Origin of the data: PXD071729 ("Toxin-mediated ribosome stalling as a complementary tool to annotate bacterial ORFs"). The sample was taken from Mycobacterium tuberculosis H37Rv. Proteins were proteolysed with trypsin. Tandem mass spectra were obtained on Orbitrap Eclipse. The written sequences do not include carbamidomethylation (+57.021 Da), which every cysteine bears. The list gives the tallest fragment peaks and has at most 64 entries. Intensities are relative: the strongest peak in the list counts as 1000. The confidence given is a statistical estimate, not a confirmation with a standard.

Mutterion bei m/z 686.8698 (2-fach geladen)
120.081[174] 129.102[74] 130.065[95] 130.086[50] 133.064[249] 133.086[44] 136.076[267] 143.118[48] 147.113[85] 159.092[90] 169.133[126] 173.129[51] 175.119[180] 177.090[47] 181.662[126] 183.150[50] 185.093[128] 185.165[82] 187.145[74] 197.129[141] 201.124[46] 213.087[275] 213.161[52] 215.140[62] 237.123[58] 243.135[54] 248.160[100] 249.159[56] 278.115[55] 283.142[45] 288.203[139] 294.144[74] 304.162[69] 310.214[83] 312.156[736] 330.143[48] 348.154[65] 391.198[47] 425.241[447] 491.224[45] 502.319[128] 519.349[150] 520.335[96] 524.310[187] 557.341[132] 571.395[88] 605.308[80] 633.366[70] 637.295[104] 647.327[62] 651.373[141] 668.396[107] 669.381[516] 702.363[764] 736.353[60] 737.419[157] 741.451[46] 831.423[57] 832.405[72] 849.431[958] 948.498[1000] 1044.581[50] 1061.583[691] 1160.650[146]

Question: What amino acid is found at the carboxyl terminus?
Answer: Arginine, R.

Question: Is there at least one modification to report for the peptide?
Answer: No modification to report.

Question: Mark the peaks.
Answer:
| m/z | ion |
|---|---|
| 175.119 | y1+ +R |
| 288.203 | y2+ +I |
| 605.308 | y5+ +GME |
| 702.363 | y6+ +P |
| 849.431 | y7+ +F |
| 948.498 | y8+ +V |
| 1061.583 | y9+ +L |
| 1160.650 | y10+ +V |
| 213.087 | b2+ +DP |
| 312.156 | b3+ +V |
| 425.241 | b4+ +L |
| 524.310 | b5+ +V |
| 831.423 | y7-H2O+ |
| 832.405 | y7-NH3+ |
| 294.144 | b3-H2O+ |
| 185.093 | a2+ |
| 169.133 | int PV-CO |
| 185.165 | int VL-CO |
| 197.129 | int PV |
| 213.161 | int VL |
| 215.140 | int EI-CO |
| 243.135 | int EI |
| 310.214 | int PVL |
| 120.081 | imm. F |

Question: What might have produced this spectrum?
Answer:
  DPVLVFPGMEIR, probability 99%

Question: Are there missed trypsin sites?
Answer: No.

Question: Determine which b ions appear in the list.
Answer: b2, b3, b4 and b5.

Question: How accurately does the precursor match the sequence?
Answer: Expected m/z 686.8683; deviation +2.2 ppm.